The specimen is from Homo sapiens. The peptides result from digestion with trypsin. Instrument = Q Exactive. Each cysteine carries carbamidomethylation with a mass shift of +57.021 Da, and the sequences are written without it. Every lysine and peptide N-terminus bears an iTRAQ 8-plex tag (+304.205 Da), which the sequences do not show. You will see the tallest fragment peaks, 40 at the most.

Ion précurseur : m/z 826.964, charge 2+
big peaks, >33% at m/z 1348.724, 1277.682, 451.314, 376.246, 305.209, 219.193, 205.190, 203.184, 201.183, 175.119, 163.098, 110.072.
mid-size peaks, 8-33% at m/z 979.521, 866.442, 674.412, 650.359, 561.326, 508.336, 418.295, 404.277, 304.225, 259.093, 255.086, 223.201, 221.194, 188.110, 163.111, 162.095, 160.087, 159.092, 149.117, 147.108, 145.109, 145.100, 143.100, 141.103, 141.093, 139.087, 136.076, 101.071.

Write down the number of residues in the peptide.
12 amino acid residues.

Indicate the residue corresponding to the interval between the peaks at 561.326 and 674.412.
The peaks are 113.086 apart, matching leucine or isoleucine (L/I) with residue mass 113.084.

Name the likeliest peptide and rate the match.
AGQLLSELFTNR
Probability correct: 95%
Alternatives: nothing close

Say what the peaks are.
mz,ion
101.07,Q immonium
175.12,y1+
305.21,whole tag
376.25,b1+
561.33,b3+
650.36,y5+
674.41,b4+
866.44,y7+
979.52,y8+
1277.68,y11+